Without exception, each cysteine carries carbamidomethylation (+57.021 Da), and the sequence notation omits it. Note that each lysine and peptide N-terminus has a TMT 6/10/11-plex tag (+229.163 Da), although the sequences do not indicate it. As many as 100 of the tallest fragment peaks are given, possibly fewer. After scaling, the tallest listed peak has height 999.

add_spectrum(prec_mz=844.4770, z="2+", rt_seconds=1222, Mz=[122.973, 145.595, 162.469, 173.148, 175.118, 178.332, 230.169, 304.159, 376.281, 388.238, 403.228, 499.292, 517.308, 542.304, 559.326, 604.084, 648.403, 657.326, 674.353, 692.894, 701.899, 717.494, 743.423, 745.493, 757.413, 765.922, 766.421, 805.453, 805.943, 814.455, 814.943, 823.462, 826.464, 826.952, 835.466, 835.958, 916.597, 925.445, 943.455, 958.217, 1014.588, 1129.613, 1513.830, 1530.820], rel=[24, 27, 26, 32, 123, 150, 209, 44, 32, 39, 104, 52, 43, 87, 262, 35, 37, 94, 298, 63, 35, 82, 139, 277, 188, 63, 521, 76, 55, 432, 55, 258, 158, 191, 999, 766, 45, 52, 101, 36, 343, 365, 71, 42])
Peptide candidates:
- SAKPGDDVRER	99%
PTMs: only the fixed ones
Monoisotopic mass: 1686.9419 Da
Error: -1.4 ppm
Matched intensity: 63%
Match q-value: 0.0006
Fragment ions: 175.118 y1, 230.169 whole tag, 304.159 y2, 388.238 b2, 499.292 b6-NH3^2, 542.304 y4-NH3, 559.326 y4, 657.326 y5-NH3, 674.353 y5, 692.894 b9^2, 717.494 a3, 745.493 b3, 757.413 b10^2, 835.466 prec-H2O^2, 835.958 prec-NH3^2, 925.445 y8-H2O, 943.455 y8, 1014.588 b6, 1129.613 b7, 1513.830 b10

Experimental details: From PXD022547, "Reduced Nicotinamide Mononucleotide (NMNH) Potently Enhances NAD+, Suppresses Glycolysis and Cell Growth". Sample organism: Homo sapiens. Cleavage enzyme: trypsin. Instrument: Orbitrap Fusion Lumos (fragmentation by HCD).